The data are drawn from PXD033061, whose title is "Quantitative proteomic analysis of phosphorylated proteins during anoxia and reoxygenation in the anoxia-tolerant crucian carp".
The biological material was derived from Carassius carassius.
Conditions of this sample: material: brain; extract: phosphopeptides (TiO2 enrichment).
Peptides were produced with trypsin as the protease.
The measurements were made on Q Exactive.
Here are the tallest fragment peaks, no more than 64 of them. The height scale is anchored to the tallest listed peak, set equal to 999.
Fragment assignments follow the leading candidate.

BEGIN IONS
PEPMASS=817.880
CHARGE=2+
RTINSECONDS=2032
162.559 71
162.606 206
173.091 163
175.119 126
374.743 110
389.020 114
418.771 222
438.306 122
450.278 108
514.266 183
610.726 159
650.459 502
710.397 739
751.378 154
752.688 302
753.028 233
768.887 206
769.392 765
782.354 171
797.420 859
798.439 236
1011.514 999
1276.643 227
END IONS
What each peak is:
y1: 175.119
y4: 514.266
y6: 710.397
y7: 797.420
y9: 1011.514
y14^2+: 782.354
b2: 173.091
precursor-H3PO4^2+: 768.887
Suggested sequence: ATANS[+79.9663]VDVSPVTTHR
Probability: 95%
Close rivals: AT[+79.9663]ANSVDVSPVTTHR (5%)
Intensity explained: 49%
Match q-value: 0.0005
Precursor neutral mass: 1633.745 Da